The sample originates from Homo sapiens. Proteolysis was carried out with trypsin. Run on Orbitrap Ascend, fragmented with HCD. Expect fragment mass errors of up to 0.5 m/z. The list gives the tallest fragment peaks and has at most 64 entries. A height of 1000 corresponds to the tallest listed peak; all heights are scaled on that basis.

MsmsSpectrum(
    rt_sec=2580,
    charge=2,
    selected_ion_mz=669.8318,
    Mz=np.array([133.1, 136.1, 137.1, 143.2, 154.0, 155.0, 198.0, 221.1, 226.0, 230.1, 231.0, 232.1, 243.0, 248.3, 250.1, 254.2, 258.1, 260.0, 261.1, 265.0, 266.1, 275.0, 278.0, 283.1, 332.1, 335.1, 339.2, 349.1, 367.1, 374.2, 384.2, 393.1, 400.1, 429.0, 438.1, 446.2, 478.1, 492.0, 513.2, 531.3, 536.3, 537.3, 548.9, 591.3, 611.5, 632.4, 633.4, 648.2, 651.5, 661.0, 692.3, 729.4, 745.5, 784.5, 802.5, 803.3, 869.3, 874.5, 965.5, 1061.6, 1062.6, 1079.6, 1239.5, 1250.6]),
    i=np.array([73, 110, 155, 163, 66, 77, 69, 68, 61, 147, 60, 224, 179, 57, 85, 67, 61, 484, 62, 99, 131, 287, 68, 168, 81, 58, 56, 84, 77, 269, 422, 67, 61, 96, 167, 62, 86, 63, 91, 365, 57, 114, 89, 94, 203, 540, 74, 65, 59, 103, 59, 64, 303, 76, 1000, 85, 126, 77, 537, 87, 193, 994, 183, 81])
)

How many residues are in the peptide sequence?
11 residues.

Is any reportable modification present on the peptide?
Yes, the following: carbamidomethylation on C2 and a heavy SILAC label on K11.

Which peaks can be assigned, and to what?
136.1 Y immonium, 137.1 y1-H2O, 155.0 y1, 232.1 a2, 260.0 b2, 266.1 y2-NH3, 283.1 y2, 374.2 b3, 384.2 y3, 513.2 y4-H2O, 531.3 y4, 537.3 b4, 611.5 y10-H2O^2, 632.4 y5, 633.4 y5+i, 661.0 precursor-H2O^2, 745.5 y6, 784.5 y7-H2O, 802.5 y7, 965.5 y8, 1061.6 y9-H2O, 1062.6 y9-NH3, 1079.6 y9, 1239.5 y10

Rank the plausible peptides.
VC[+57.0215]NYGLTFTQK[+8.0142] - firm, 99%

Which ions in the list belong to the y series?
y1, y2, y3, y4, y5, y6, y7, y8, y9 and y10.

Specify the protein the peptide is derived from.
Non-selective voltage-gated ion channel VDAC3 (VDAC3, Q9Y277), residues 64 to 74.